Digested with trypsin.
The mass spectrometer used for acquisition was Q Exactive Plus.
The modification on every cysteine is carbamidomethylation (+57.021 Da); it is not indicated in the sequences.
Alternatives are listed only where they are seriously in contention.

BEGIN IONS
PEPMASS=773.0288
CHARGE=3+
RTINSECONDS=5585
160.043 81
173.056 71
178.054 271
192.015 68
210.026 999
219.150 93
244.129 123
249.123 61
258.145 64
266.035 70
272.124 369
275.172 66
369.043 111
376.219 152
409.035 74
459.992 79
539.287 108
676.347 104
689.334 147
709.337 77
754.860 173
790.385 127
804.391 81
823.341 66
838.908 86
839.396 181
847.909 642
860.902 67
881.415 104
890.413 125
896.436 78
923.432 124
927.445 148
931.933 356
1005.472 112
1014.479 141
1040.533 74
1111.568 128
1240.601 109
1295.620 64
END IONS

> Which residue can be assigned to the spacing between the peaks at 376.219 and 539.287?
The separation is 163.068, consistent with tyrosine (Y) at residue mass 163.063.

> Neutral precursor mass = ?
By the relation M = (m/z − 1.00728) × 3, M is 2316.065 Da.

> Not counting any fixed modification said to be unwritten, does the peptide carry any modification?
No, none.

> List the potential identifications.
{"DVFTCSVMHEALHNHYTQK": 0.90}

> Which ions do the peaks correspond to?
258.15 = y2-NH3, 275.17 = y2, 376.22 = y3, 539.29 = y4, 676.35 = y5, 689.33 = y11++, 754.86 = y12++, 790.39 = y6, 804.39 = y13++, 838.91 = y14-H2O++, 839.40 = y14-NH3++, 847.91 = y14++, 927.45 = y7, 1040.53 = y8, 1111.57 = y9, 1240.60 = y10